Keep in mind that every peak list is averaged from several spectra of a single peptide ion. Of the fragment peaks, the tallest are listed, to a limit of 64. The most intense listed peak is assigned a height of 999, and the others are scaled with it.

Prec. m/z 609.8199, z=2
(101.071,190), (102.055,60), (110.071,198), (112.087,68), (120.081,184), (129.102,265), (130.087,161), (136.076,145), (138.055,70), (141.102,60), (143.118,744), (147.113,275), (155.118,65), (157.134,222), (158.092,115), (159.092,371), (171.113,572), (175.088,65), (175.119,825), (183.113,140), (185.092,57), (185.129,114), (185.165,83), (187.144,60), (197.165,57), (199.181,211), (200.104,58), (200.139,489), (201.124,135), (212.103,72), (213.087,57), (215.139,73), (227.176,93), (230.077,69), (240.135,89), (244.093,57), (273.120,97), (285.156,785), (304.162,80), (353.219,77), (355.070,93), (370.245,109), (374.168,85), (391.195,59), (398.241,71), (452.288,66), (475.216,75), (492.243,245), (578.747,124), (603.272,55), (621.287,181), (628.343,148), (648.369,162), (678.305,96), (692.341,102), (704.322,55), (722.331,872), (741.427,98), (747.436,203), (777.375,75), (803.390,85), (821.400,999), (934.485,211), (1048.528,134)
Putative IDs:
1. GLNIVTETTDR: 99%
PTMs: none | Calculated mass: 1217.6252 Da | Matched intensity: 56% | Protein: 3-oxoacyl-[acyl-carrier-protein] synthase 1 (fabB, P0A953) | Organism: Escherichia coli | Residues whose order the peaks leave open: G1-L2, T9-D10
Peak annotations: {"imm E": 102.055, "imm R-NH3": 112.087, "a2": 143.118, "y1-NH3": 158.092, "b2": 171.113, "y1": 175.119, "VT-H2O internal": 183.113, "VT internal": 201.124, "y2-NH3": 273.120, "b3": 285.156, "a4": 370.245, "y3-NH3": 374.168, "y3": 391.195, "b4": 398.241, "y4-NH3": 475.216, "y4": 492.243, "y5-H2O": 603.272, "y5": 621.287, "y6-H2O": 704.322, "y6": 722.331, "y7-H2O": 803.390, "y7": 821.400, "y8": 934.485, "y9": 1048.528}

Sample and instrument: Organism of origin: Escherichia coli. Method used for fragmentation: HCD.